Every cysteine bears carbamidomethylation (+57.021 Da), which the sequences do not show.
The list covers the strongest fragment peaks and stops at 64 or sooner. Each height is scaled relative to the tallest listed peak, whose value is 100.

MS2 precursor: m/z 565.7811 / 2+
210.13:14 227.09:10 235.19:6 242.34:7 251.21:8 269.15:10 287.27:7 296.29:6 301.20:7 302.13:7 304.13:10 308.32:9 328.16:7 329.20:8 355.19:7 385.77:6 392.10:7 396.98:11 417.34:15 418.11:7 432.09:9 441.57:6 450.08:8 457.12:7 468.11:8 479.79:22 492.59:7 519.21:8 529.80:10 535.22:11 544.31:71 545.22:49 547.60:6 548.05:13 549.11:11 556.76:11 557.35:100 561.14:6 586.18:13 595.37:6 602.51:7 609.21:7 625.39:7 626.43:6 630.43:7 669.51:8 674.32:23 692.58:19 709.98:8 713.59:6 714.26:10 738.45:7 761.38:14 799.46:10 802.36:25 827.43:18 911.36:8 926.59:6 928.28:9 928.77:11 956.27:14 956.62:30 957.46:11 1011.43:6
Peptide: (+43.01)-ERQEQLER, probability 0.75
Precursor neutral mass: 1129.548 Da
Peak identities: 545.22 (y4) | 802.36 (y6) | 674.32 (y5) | 479.79 (y7++) | 827.43 (b6) | 417.34 (y3) | 956.27 (b7) | 586.18 (b4) | 556.76 (precursor-H2O++) | 714.26 (b5) | 304.13 (y2) | 329.20 (b2) | 301.20 (a2) | 457.12 (b3)

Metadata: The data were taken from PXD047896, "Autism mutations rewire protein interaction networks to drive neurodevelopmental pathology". organism=Homo sapiens. Strep-tag affinity purification on MagStrep beads (KingFisher), on-bead reduction, alkylation and trypsin digestion, C18 desalting; NPC lysates processed by SP3 with Lys-C/trypsin; label-free LC-MS/MS on Orbitrap Fusion Lumos. Experimental condition: method: Orbitrap Fusion Lumos, label-free. The protease here was trypsin. Fragmented by HCD. Fragment tolerance: 0.5 m/z.